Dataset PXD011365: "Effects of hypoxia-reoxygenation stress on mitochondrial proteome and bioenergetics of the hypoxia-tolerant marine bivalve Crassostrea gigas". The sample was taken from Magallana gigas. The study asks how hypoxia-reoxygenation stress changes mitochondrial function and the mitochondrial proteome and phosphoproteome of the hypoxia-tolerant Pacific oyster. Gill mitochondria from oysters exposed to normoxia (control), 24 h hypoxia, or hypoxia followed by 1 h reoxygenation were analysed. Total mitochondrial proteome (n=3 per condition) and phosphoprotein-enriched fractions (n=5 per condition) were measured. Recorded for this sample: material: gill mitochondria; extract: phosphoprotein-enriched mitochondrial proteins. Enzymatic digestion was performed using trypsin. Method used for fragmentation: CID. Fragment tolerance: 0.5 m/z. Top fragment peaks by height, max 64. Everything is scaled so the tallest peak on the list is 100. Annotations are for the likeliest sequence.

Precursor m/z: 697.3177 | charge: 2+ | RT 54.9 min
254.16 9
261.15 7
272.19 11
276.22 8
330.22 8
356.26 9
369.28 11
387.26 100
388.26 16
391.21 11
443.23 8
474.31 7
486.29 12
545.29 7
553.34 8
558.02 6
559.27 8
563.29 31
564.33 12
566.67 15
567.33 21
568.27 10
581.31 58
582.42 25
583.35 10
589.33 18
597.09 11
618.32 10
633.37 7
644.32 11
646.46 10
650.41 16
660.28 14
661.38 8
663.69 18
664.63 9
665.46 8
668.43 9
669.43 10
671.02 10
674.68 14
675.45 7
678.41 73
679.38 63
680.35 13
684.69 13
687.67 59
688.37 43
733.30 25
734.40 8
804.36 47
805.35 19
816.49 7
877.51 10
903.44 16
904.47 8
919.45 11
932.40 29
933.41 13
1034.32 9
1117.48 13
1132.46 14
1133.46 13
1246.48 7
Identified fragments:
276.22	y2
618.32	y5
733.30	y6
804.36	y7
567.33	y10++
261.15	b2
486.29	y4-H2O
330.22	b3-H2O
443.23	b4-H2O
644.32	b6-NH3
633.37	a6
688.37	precursor-H2O++
734.40	y6 isotope
805.35	y7 isotope
Peptide matches:
- MESLQ[Deamidated]ADNDITR - less likely
- MESLQADNDITR as its M+1 isotope - less likely
Observed mass: 1392.621 Da